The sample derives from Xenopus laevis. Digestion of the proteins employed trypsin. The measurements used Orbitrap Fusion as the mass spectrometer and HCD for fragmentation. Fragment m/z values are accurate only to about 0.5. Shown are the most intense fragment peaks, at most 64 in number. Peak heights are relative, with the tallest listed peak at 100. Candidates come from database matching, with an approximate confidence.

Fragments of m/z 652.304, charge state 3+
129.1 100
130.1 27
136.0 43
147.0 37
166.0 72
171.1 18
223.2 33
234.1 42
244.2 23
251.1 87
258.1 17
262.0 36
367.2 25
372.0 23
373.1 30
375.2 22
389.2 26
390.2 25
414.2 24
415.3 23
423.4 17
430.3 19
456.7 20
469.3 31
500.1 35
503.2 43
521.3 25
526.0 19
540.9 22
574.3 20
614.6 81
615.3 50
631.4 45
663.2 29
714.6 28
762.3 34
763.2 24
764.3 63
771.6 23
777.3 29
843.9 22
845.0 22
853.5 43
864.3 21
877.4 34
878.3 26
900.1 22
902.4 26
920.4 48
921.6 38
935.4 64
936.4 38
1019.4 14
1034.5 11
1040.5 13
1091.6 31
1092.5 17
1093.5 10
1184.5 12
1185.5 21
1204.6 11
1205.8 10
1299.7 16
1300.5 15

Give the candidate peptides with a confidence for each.
IHYNKDGSYDMQIQDK
Reliability: firm, 99%
Other contenders: n/a

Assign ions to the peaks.
129.1: y_1-H2O, 136.0: imm Y, 147.0: y_1, 223.2: a_2, 251.1: b_2, 262.0: y_2, 372.0: y_3-H2O, 414.2: b_3, 503.2: y_4, 614.6: y_15³⁺, 631.4: y_5, 663.2: b_11²⁺, 714.6: y_12²⁺, 762.3: y_6, 771.6: y_13²⁺, 843.9: y_14-H2O²⁺, 877.4: y_7, 1040.5: y_8, 1184.5: y_10, 1299.7: y_11, 1300.5: y_11 13C

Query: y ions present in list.
y1, y2, y4, y5, y6, y7, y8, y10, y11, y12, y13 and y15.

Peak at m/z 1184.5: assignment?
m/z 1184.5 is labelled y_10, which refers to the last 10 residues (GSYDMQIQDK), charge 1+.

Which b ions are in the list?
b2, b3 and b11.

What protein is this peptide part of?
Methylcrotonoyl-CoA carboxylase subunit alpha, mitochondrial (mccc1.S, Q6GMB7), residues 560 to 575 (other genes whose proteins hold it: 1).